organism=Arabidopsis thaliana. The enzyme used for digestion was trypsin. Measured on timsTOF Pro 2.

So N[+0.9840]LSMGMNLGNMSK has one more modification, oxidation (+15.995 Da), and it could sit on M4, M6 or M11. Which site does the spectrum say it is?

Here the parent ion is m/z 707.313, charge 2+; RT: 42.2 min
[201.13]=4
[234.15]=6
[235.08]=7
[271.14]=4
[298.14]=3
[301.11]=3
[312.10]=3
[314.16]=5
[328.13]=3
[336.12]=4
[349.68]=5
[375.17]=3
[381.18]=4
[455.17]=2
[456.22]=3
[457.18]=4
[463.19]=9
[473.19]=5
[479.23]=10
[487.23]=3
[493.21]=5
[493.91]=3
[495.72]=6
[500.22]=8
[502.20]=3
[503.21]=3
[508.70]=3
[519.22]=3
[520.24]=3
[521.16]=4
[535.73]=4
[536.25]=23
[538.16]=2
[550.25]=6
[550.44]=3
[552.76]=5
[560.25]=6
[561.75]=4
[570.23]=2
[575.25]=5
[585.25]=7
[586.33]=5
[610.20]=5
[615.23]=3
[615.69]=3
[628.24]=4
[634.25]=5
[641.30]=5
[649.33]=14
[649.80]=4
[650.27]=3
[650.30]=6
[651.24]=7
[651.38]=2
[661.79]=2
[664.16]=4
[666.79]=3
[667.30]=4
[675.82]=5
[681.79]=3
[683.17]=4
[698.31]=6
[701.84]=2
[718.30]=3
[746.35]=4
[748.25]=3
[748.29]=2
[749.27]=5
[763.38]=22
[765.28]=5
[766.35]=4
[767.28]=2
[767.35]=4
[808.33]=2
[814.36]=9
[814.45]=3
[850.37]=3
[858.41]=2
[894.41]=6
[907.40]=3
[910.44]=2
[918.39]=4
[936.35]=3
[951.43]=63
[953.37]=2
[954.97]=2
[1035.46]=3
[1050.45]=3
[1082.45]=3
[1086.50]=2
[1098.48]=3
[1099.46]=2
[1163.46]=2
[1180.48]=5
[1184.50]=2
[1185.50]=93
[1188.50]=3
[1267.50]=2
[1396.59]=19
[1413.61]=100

M4 carries the modification: N[+0.9840]LSM[+15.9949]GMNLGNMSK. The evidence from b4 at 463.19, y8 at 894.41 and y9 at 951.43 fits M4 and not M6. It is M4, and not M11, that fits y5 at 536.25, y7 at 763.38 and y9 at 951.43.

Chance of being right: 0.98
Ions assigned: 201.13 is a2, 298.14 is b3-H2O, 463.19 is b4, 479.23 is y4, 502.20 is b5-H2O, 519.22 is y5-NH3, 536.25 is y5, 641.30 is y12-NH3++, 649.33 is y6, 649.80 is y12++, 650.30 is y12++ isotope, 651.24 is b6, 698.31 is precursor-H2O++, 746.35 is y7-NH3, 763.38 is y7, 765.28 is b7, 894.41 is y8, 951.43 is y9, 1098.48 is y10, 1163.46 is b11-NH3, 1180.48 is b11, 1185.50 is y11, 1267.50 is b12, 1413.61 is precursor